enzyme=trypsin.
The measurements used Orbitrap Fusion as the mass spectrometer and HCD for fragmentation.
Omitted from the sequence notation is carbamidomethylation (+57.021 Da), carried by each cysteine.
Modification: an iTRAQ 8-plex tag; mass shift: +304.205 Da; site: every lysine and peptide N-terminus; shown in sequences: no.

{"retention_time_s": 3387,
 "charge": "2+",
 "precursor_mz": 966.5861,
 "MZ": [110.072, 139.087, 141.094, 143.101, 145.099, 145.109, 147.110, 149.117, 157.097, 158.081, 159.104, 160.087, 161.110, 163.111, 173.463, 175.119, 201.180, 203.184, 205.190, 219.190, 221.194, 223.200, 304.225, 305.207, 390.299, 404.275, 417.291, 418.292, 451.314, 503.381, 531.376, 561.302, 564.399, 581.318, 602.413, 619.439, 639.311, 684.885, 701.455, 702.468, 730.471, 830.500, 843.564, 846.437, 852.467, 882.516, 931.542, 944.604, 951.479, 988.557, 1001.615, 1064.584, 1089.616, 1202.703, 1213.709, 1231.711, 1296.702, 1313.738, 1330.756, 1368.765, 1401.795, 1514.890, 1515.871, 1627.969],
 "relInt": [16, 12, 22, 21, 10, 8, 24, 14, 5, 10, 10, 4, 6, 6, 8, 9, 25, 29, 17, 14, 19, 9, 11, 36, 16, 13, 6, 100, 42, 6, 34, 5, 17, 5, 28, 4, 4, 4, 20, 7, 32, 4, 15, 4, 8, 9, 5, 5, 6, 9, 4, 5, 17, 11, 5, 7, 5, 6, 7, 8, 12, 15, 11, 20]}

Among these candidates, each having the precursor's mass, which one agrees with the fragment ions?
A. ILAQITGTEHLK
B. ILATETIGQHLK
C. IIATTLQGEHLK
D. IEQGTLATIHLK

A, peptide ILAQITGTEHLK. Matched ions (b and y): 21 for A, 12 for B, 13 for C and 8 for D.

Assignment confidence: very strong, 99%
Ions assigned:
- 451.314: y1
- 564.399: y2
- 701.455: y3
- 830.500: y4
- 931.542: y5
- 988.557: y6
- 1089.616: y7
- 1202.703: y8
- 1330.756: y9
- 1401.795: y10
- 1514.890: y11
- 418.292: b1
- 531.376: b2
- 602.413: b3
- 730.471: b4
- 843.564: b5
- 944.604: b6
- 1001.615: b7
- 1231.711: b9
- 1368.765: b10
- 684.885: b10^2
- 1313.738: y9-NH3
- 1213.709: b9-H2O
- 390.299: a1
- 503.381: a2
- 110.072: imm(H)